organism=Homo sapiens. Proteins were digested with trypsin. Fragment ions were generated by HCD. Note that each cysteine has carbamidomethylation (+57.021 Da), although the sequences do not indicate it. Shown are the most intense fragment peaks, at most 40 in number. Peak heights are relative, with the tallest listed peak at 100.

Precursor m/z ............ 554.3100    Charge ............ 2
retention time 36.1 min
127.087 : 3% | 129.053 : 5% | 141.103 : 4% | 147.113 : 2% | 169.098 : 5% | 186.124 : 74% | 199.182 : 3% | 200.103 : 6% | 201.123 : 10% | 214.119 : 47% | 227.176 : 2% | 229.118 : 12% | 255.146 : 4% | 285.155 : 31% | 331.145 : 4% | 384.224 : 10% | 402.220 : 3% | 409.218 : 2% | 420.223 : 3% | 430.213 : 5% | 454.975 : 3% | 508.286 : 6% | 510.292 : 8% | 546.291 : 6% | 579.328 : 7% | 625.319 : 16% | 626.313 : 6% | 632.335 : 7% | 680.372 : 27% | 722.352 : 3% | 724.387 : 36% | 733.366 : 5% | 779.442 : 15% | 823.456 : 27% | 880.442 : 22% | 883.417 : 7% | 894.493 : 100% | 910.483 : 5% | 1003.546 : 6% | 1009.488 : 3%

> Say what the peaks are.
147.113 y(1) | 186.124 a(2) | 201.123 int. SL | 214.119 b(2) | 285.155 b(3) | 384.224 b(4) | 510.292 y(4) | 625.319 y(5) | 724.387 y(6) | 823.456 y(7) | 894.493 y(8)

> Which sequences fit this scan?
NVAVVN[Deamidated]SLYK (90%)

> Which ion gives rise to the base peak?
The peak at m/z 894.493 is the ion y(8), which here means the last 8 residues (AVVNSLYK), charge 1+.